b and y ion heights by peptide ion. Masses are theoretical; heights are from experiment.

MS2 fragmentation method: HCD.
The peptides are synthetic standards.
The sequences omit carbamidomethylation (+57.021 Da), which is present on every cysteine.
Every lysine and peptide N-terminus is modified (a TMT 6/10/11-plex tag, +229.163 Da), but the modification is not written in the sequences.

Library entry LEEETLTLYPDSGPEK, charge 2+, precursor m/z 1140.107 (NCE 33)
BEGIN PEAKS
{"mz": 343.254, "int": 28} "b1";
{"mz": 376.276, "int": 53} "y1";
{"mz": 472.297, "int": 31} "b2";
{"mz": 505.318, "int": 1} "y2";
{"mz": 601.339, "int": 25} "b3";
{"mz": 602.371, "int": 29} "y3";
{"mz": 659.393, "int": 23} "y4";
{"mz": 730.382, "int": 31} "b4";
{"mz": 746.425, "int": 84} "y5";
{"mz": 831.430, "int": 29} "b5";
{"mz": 861.452, "int": 6} "y6";
{"mz": 944.514, "int": 32} "b6";
{"mz": 958.504, "int": 100} "y7";
{"mz": 1045.562, "int": 34} "b7";
{"mz": 1121.568, "int": 36} "y8";
{"mz": 1158.646, "int": 26} "b8";
{"mz": 1234.652, "int": 10} "y9";
{"mz": 1321.709, "int": 24} "b9";
{"mz": 1335.699, "int": 10} "y10";
{"mz": 1448.783, "int": 3} "y11";
{"mz": 1533.789, "int": 4} "b11";
{"mz": 1549.831, "int": 2} "y12"
END PEAKS

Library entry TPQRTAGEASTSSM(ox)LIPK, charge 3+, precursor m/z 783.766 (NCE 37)
BEGIN PEAKS
{"mz": 237.168, "int": 4} "y2++";
{"mz": 331.218, "int": 9} "b1";
{"mz": 356.719, "int": 2} "b4++";
{"mz": 376.276, "int": 10} "y1";
{"mz": 407.243, "int": 1} "b5++";
{"mz": 473.328, "int": 100} "y2";
{"mz": 535.793, "int": 6} "b8++";
{"mz": 571.312, "int": 2} "b9++";
{"mz": 586.413, "int": 10} "y3";
{"mz": 614.828, "int": 2} "b10++";
{"mz": 665.352, "int": 4} "b11++";
{"mz": 699.497, "int": 4} "y4";
{"mz": 708.868, "int": 9} "b12++";
{"mz": 752.384, "int": 20} "b13++";
{"mz": 825.901, "int": 14} "b14++";
{"mz": 882.443, "int": 7} "b15++";
{"mz": 938.985, "int": 3} "b16++";
{"mz": 1010.041, "int": 1} "y17++";
{"mz": 1070.579, "int": 1} "b8"
END PEAKS

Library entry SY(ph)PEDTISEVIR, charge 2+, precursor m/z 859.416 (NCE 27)
BEGIN PEAKS
{"mz": 175.119, "int": 56} "y1";
{"mz": 288.203, "int": 13} "y2";
{"mz": 317.202, "int": 19} "b1";
{"mz": 387.271, "int": 28} "y3";
{"mz": 560.232, "int": 23} "b2";
{"mz": 603.346, "int": 20} "y5";
{"mz": 657.285, "int": 11} "b3";
{"mz": 786.327, "int": 12} "b4";
{"mz": 817.478, "int": 100} "y7";
{"mz": 901.354, "int": 90} "b5";
{"mz": 932.505, "int": 15} "y8";
{"mz": 1158.600, "int": 32} "y10";
{"mz": 1331.561, "int": 13} "b9";
{"mz": 1401.630, "int": 12} "y11";
{"mz": 1430.629, "int": 17} "b10";
{"mz": 1543.713, "int": 19} "b11"
END PEAKS

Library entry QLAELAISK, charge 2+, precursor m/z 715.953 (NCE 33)
BEGIN PEAKS
{"mz": 358.229, "int": 100} "b1";
{"mz": 376.276, "int": 35} "y1";
{"mz": 463.308, "int": 82} "y2";
{"mz": 471.313, "int": 63} "b2";
{"mz": 542.350, "int": 51} "b3";
{"mz": 576.392, "int": 54} "y3";
{"mz": 647.429, "int": 80} "y4";
{"mz": 671.393, "int": 91} "b4";
{"mz": 760.513, "int": 60} "y5";
{"mz": 784.477, "int": 67} "b5";
{"mz": 855.514, "int": 81} "b6";
{"mz": 889.556, "int": 49} "y6";
{"mz": 960.593, "int": 67} "y7";
{"mz": 968.598, "int": 45} "b7";
{"mz": 1055.630, "int": 20} "b8";
{"mz": 1073.677, "int": 71} "y8"
END PEAKS

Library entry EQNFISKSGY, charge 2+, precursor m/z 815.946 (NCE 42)
BEGIN PEAKS
{"mz": 182.081, "int": 4} "y1";
{"mz": 359.213, "int": 79} "b1";
{"mz": 487.271, "int": 57} "b2";
{"mz": 601.314, "int": 100} "b3";
{"mz": 653.382, "int": 7} "b7++";
{"mz": 683.393, "int": 21} "y4";
{"mz": 748.383, "int": 87} "b4";
{"mz": 770.425, "int": 46} "y5";
{"mz": 861.467, "int": 34} "b5";
{"mz": 883.509, "int": 17} "y6";
{"mz": 948.499, "int": 19} "b6";
{"mz": 1030.577, "int": 6} "y7";
{"mz": 1144.620, "int": 4} "y8";
{"mz": 1272.679, "int": 4} "y9"
END PEAKS

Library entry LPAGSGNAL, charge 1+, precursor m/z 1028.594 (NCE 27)
BEGIN PEAKS
{"mz": 343.254, "int": 48} "b1";
{"mz": 440.307, "int": 3} "b2";
{"mz": 511.344, "int": 14} "b3";
{"mz": 518.257, "int": 3} "y6";
{"mz": 568.366, "int": 7} "b4";
{"mz": 589.294, "int": 1} "y7";
{"mz": 655.398, "int": 8} "b5";
{"mz": 686.347, "int": 100} "y8";
{"mz": 712.419, "int": 5} "b6";
{"mz": 826.462, "int": 12} "b7";
{"mz": 897.499, "int": 17} "b8"
END PEAKS

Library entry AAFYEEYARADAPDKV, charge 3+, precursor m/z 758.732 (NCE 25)
BEGIN PEAKS
{"mz": 301.207, "int": 6} "b1";
{"mz": 372.244, "int": 11} "b2";
{"mz": 475.344, "int": 76} "y2";
{"mz": 519.313, "int": 6} "b3";
{"mz": 665.835, "int": 13} "b9++";
{"mz": 667.867, "int": 29} "y10++";
{"mz": 687.424, "int": 25} "y4";
{"mz": 701.354, "int": 7} "b10++";
{"mz": 732.388, "int": 45} "y11++";
{"mz": 794.386, "int": 14} "b12++";
{"mz": 811.419, "int": 22} "b5";
{"mz": 873.488, "int": 6} "y6";
{"mz": 878.441, "int": 8} "y13++";
{"mz": 900.426, "int": 100} "b14++";
{"mz": 940.461, "int": 22} "b6";
{"mz": 944.525, "int": 9} "y7";
{"mz": 951.975, "int": 8} "y14++";
{"mz": 987.494, "int": 14} "y15++"
END PEAKS

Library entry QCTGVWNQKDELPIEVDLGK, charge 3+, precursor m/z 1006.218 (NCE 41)
BEGIN PEAKS
{"mz": 358.229, "int": 53} "b1";
{"mz": 376.276, "int": 44} "y1";
{"mz": 433.297, "int": 60} "y2";
{"mz": 518.259, "int": 30} "b2";
{"mz": 546.381, "int": 100} "y3";
{"mz": 619.307, "int": 18} "b3";
{"mz": 661.408, "int": 38} "y4";
{"mz": 676.329, "int": 43} "b4";
{"mz": 760.477, "int": 26} "y5";
{"mz": 775.397, "int": 54} "b5";
{"mz": 780.922, "int": 12} "b9++";
{"mz": 838.435, "int": 45} "b10++";
{"mz": 889.519, "int": 25} "y6";
{"mz": 902.956, "int": 42} "b11++";
{"mz": 959.498, "int": 17} "b12++";
{"mz": 961.476, "int": 12} "b6";
{"mz": 1002.603, "int": 4} "y7";
{"mz": 1075.519, "int": 10} "b7";
{"mz": 1099.656, "int": 40} "y8";
{"mz": 1212.740, "int": 4} "y9"
END PEAKS

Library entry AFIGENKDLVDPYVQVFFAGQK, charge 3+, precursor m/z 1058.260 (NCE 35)
BEGIN PEAKS
{"mz": 301.207, "int": 9} "b1";
{"mz": 376.276, "int": 11} "y1";
{"mz": 448.276, "int": 10} "b2";
{"mz": 504.334, "int": 5} "y2";
{"mz": 561.356, "int": 27} "y3";
{"mz": 609.866, "int": 3} "b7++";
{"mz": 618.381, "int": 3} "b4";
{"mz": 632.393, "int": 17} "y4";
{"mz": 667.379, "int": 33} "b8++";
{"mz": 723.922, "int": 14} "b9++";
{"mz": 747.424, "int": 4} "b5";
{"mz": 773.456, "int": 13} "b10++";
{"mz": 779.461, "int": 18} "y5";
{"mz": 830.969, "int": 100} "b11++";
{"mz": 861.467, "int": 2} "b6";
{"mz": 879.496, "int": 4} "b12++";
{"mz": 926.530, "int": 24} "y6";
{"mz": 961.027, "int": 11} "b13++";
{"mz": 1010.561, "int": 9} "b14++";
{"mz": 1025.598, "int": 11} "y7";
{"mz": 1074.591, "int": 11} "b15++";
{"mz": 1124.125, "int": 5} "b16++";
{"mz": 1153.657, "int": 12} "y8";
{"mz": 1197.659, "int": 2} "b17++";
{"mz": 1213.678, "int": 3} "y17++";
{"mz": 1252.725, "int": 5} "y9";
{"mz": 1306.712, "int": 2} "y19++";
{"mz": 1333.752, "int": 4} "b8";
{"mz": 1415.788, "int": 2} "y10";
{"mz": 1446.836, "int": 2} "b9";
{"mz": 1512.841, "int": 23} "y11";
{"mz": 1545.904, "int": 3} "b10";
{"mz": 1627.868, "int": 3} "y12";
{"mz": 1660.931, "int": 9} "b11"
END PEAKS

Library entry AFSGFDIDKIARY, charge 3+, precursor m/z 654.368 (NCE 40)
BEGIN PEAKS
{"mz": 301.207, "int": 73} "b1";
{"mz": 338.182, "int": 9} "y2";
{"mz": 409.219, "int": 14} "y3";
{"mz": 440.284, "int": 81} "y5++";
{"mz": 448.276, "int": 31} "b2";
{"mz": 497.798, "int": 9} "y6++";
{"mz": 522.303, "int": 10} "y4";
{"mz": 535.308, "int": 21} "b3";
{"mz": 554.340, "int": 80} "y7++";
{"mz": 592.329, "int": 46} "b4";
{"mz": 720.400, "int": 42} "b9++";
{"mz": 739.398, "int": 23} "b5";
{"mz": 757.414, "int": 15} "y11++";
{"mz": 776.942, "int": 13} "b10++";
{"mz": 812.461, "int": 19} "b11++";
{"mz": 830.948, "int": 15} "y12++";
{"mz": 854.425, "int": 100} "b6";
{"mz": 879.561, "int": 9} "y5";
{"mz": 967.509, "int": 11} "b7";
{"mz": 994.588, "int": 9} "y6";
{"mz": 1082.536, "int": 29} "b8"
END PEAKS

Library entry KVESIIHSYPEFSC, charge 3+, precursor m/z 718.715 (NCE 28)
BEGIN PEAKS
{"mz": 179.048, "int": 57} "y1";
{"mz": 266.081, "int": 48} "y2";
{"mz": 294.218, "int": 3} "b1++";
{"mz": 343.752, "int": 1} "b2++";
{"mz": 408.273, "int": 6} "b3++";
{"mz": 413.149, "int": 26} "y3";
{"mz": 451.789, "int": 2} "b4++";
{"mz": 508.331, "int": 13} "b5++";
{"mz": 542.192, "int": 2} "y4";
{"mz": 564.873, "int": 39} "b6++";
{"mz": 633.403, "int": 72} "b7++";
{"mz": 639.244, "int": 99} "y5";
{"mz": 676.919, "int": 90} "b8++";
{"mz": 758.450, "int": 100} "b9++";
{"mz": 802.308, "int": 9} "y6";
{"mz": 806.977, "int": 3} "b10++";
{"mz": 815.539, "int": 1} "b3";
{"mz": 871.498, "int": 34} "b11++";
{"mz": 945.032, "int": 20} "b12++";
{"mz": 988.548, "int": 10} "b13++";
{"mz": 1015.655, "int": 4} "b5";
{"mz": 1026.399, "int": 2} "y8";
{"mz": 1128.739, "int": 12} "b6"
END PEAKS

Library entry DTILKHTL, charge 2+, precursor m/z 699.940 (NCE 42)
BEGIN PEAKS
{"mz": 345.197, "int": 76} "b1";
{"mz": 370.208, "int": 24} "y3";
{"mz": 446.245, "int": 100} "b2";
{"mz": 515.339, "int": 54} "b5++";
{"mz": 559.329, "int": 89} "b3";
{"mz": 583.869, "int": 31} "b6++";
{"mz": 634.392, "int": 14} "b7++";
{"mz": 672.413, "int": 94} "b4";
{"mz": 727.466, "int": 37} "y4";
{"mz": 840.550, "int": 17} "y5";
{"mz": 1054.682, "int": 9} "y7"
END PEAKS

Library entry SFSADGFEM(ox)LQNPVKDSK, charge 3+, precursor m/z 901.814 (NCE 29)
BEGIN PEAKS
{"mz": 317.202, "int": 29} "b1";
{"mz": 376.276, "int": 43} "y1";
{"mz": 463.308, "int": 86} "y2";
{"mz": 551.303, "int": 14} "b3";
{"mz": 566.361, "int": 71} "y6++";
{"mz": 578.335, "int": 29} "y3";
{"mz": 622.340, "int": 14} "b4";
{"mz": 623.382, "int": 43} "y7++";
{"mz": 687.411, "int": 14} "y8++";
{"mz": 737.367, "int": 100} "b5";
{"mz": 794.388, "int": 29} "b6";
{"mz": 935.593, "int": 29} "y4";
{"mz": 941.457, "int": 29} "b7";
{"mz": 984.037, "int": 14} "y13++";
{"mz": 1070.499, "int": 43} "b8";
{"mz": 1121.067, "int": 14} "b16++";
{"mz": 1131.714, "int": 57} "y6";
{"mz": 1217.535, "int": 14} "b9";
{"mz": 1245.757, "int": 29} "y7"
END PEAKS